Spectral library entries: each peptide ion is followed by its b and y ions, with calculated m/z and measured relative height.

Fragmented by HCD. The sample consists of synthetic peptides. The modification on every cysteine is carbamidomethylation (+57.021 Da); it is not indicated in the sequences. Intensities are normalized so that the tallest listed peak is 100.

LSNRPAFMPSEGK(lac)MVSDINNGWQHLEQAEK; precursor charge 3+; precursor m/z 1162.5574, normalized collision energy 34
[147.113,41] [y1]
[201.123,32] [b2]
[347.193,23] [y3]
[471.267,37] [b4]
[475.251,25] [y4]
[604.294,25] [y5]
[744.369,17] [b13++]
[786.426,36] [b7]
[809.889,19] [b14++]
[854.437,47] [y7]
[917.466,100] [b8]
[1225.596,22] [y10]
[1230.594,32] [b11]
[1287.615,28] [b12]
[1339.639,22] [y11]

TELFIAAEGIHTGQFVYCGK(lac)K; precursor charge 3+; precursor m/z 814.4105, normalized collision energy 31
[147.113,10] [y1]
[231.098,100] [b2]
[344.182,57] [b3]
[347.229,6] [y2]
[404.250,13] [y3]
[491.250,15] [b4]
[604.334,2] [b5]
[642.335,1] [b12++]
[698.838,2] [y11++]
[727.344,2] [y5]
[734.875,1] [b14++]
[783.890,3] [y13++]
[808.409,1] [b15++]
[826.413,1] [y6]
[857.944,1] [b16++]
[883.930,1] [y15++]
[919.449,1] [y16++]
[932.472,1] [b9]
[939.475,1] [b17++]
[975.991,1] [y17++]
[1101.540,1] [y8]
[1158.561,1] [y9]
[1170.588,1] [y20++]
[1340.684,1] [b13]
[1468.743,1] [b14]
[1566.773,1] [y13]

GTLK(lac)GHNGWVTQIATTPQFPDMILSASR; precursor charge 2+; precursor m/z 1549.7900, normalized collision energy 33
[175.119,10] [y1]
[262.151,6] [y2]
[333.188,7] [y3]
[420.220,16] [y4]
[533.304,17] [y5]
[646.388,7] [y6]
[666.357,25] [b6]
[777.429,53] [y7]
[780.400,24] [b7]
[837.421,13] [b8]
[892.456,5] [y8]
[989.508,49] [y9]
[1023.501,24] [b9]
[1122.569,20] [b10]
[1136.577,13] [y10]
[1223.617,9] [b11]
[1264.635,6] [y11]
[1351.675,12] [b12]
[1361.688,100] [y12]
[1462.734,21] [b27++]
[1462.736,21] [y13]
[1464.759,13] [b13]
[1535.797,7] [b14]
[1563.784,20] [y14]
[1634.821,31] [y15]
[1636.844,7] [b15]
[1737.892,3] [b16]
[1747.905,7] [y16]
[1875.963,5] [y17]
[1977.011,13] [y18]

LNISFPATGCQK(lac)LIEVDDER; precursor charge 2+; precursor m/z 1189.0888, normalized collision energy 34
[175.119,42] [y1]
[228.134,100] [b2]
[304.162,70] [y2]
[341.218,15] [b3]
[419.188,26] [y3]
[428.250,12] [b4]
[534.215,17] [y4]
[633.284,27] [y5]
[762.326,34] [y6]
[875.411,36] [y7]
[988.495,26] [y8]
[1188.611,8] [y9]

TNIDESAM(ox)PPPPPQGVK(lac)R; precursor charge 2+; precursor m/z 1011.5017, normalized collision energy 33
[175.119,8] [y1]
[216.098,6] [b2]
[329.182,1] [b3]
[375.235,1] [y2]
[444.209,3] [b4]
[474.303,1] [y3]
[524.301,7] [y9++]
[531.325,1] [y4]
[572.827,7] [y10++]
[573.251,1] [b5]
[660.284,1] [b6]
[731.321,3] [b7]
[756.436,3] [y6]
[853.489,8] [y7]
[878.356,2] [b8]
[950.542,14] [y8]
[975.409,1] [b9]
[1047.595,18] [y9]
[1144.647,100] [y10]
[1291.683,5] [y11]
[1362.720,3] [y12]
[1449.752,1] [y13]
[1693.821,1] [y15]

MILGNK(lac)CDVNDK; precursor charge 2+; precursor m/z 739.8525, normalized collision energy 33
[147.113,26] [y1]
[245.132,100] [b2]
[262.140,17] [y2]
[358.216,5] [b3]
[376.183,43] [y3]
[415.237,4] [b4]
[475.251,31] [y4]
[561.248,6] [y9++]
[590.278,30] [y5]
[729.396,3] [b6]
[1121.489,28] [y9]

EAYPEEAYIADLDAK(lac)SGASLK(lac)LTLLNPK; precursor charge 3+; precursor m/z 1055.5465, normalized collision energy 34
[147.113,42] [y1]
[201.087,42] [b2]
[244.166,99] [y2]
[358.208,100] [y3]
[364.150,20] [b3]
[471.293,32] [y4]
[584.377,33] [y5]
[590.246,52] [b5]
[685.424,61] [y6]
[790.325,27] [b7]
[798.508,53] [y7]
[953.389,29] [b8]
[998.624,48] [y8]
[1066.473,13] [b9]
[1111.708,21] [y9]
[1198.741,24] [y10]
[1269.778,16] [y11]
[1326.799,37] [y12]
[1413.831,49] [y13]
[1613.947,12] [y14]